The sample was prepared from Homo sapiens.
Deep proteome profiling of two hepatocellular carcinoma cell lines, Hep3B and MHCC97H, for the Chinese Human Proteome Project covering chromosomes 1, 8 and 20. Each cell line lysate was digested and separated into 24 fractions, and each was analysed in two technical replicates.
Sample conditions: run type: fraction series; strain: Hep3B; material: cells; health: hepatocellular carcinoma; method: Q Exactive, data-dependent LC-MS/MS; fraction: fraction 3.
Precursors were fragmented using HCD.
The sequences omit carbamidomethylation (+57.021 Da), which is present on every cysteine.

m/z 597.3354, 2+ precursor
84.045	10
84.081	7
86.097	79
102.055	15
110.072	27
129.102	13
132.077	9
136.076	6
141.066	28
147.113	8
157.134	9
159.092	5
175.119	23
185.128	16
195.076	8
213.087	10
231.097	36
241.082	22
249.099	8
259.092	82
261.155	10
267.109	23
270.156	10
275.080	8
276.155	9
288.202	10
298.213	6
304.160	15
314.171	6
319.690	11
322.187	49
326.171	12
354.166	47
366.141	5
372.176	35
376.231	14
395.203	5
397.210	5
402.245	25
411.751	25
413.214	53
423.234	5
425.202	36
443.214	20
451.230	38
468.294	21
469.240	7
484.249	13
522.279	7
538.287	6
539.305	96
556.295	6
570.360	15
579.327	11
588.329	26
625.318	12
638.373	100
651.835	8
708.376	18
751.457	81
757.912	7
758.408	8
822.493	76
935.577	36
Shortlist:
1) EELALVHNLR	confident, 99%
Modified residues: none
Chemical formula: C52H88N16O16
Calculated monoisotopic mass: 1192.6564 Da
Precursor mass error: -0.1 ppm
Share of listed intensity explained: 69%
Bonds covered: 8 of 9
Organism: Homo sapiens
Observed mass: 1192.656 Da
Stretches of unproven order: none
Peak assignments: 84.045 -> Imm-E-H2O, 86.097 -> Imm-L/I, 102.055 -> a1, 110.072 -> Imm-H, 157.134 -> internal LA-CO, 175.119 -> y1, 185.128 -> internal LA, 231.097 -> a2, 241.082 -> b2-H2O, 259.092 -> b2, 288.202 -> y2, 298.213 -> internal LAL, 314.171 -> internal ELA, 319.690 -> y5++, 354.166 -> b3-H2O, 372.176 -> b3, 376.231 -> y6++, 402.245 -> y3, 411.751 -> y7++, 425.202 -> b4-H2O, 443.214 -> b4, 468.294 -> y8++, 522.279 -> y4-NH3, 538.287 -> b5-H2O, 539.305 -> y4, 556.295 -> b5, 588.329 -> prec-H2O++, 638.373 -> y5, 751.457 -> y6, 822.493 -> y7, 935.577 -> y8